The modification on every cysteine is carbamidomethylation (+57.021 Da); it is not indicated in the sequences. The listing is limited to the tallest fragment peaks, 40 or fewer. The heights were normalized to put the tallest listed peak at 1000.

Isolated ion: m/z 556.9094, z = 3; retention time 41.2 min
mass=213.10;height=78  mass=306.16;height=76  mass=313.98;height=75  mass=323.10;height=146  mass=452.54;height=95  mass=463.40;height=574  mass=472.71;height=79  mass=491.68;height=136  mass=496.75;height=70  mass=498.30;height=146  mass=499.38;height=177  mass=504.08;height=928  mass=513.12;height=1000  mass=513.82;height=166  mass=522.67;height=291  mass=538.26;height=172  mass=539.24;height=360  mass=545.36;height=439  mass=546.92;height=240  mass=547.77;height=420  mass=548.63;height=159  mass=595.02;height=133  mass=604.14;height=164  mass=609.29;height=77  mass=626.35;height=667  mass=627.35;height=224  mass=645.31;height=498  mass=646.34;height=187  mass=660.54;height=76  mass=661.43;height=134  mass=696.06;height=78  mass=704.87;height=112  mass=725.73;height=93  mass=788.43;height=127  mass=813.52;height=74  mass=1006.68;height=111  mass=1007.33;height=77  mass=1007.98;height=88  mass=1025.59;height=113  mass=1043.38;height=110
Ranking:
* HCSLM(ox)PDSVYNSSR (prob. 90%)
PTMs: oxidation on M5; Molecular formula: C67H105N21O25S2; Theoretical neutral mass: 1667.7032 Da; Mass error: +1.9 ppm; Backbone bonds with an ion: 5 of 13; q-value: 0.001; Observed mass: 1667.706 Da
Peaks accounted for:
y5(2+): 313.98
b5(2+): 323.10
y4: 463.40
b8(2+): 472.71
b4: 498.30
y9(2+): 513.12
b9(2+): 522.67
b10-H2O(2+): 595.02
b10(2+): 604.14
y5-NH3: 609.29
y5: 626.35
y5 M+1: 627.35
b5: 645.31
b5 M+1: 646.34
b9: 1043.38

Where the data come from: The material is from Arabidopsis thaliana. Experimental condition: material: leaf; time: 6 weeks after germination; medium: soil, short-day; extract: Strep-Tactin XT affinity pull-down eluate. Digestion was done with trypsin. The mass spectrometer used was Q Exactive HF, with CID as the fragmentation method. Fragment m/z values are accurate only to about 0.5.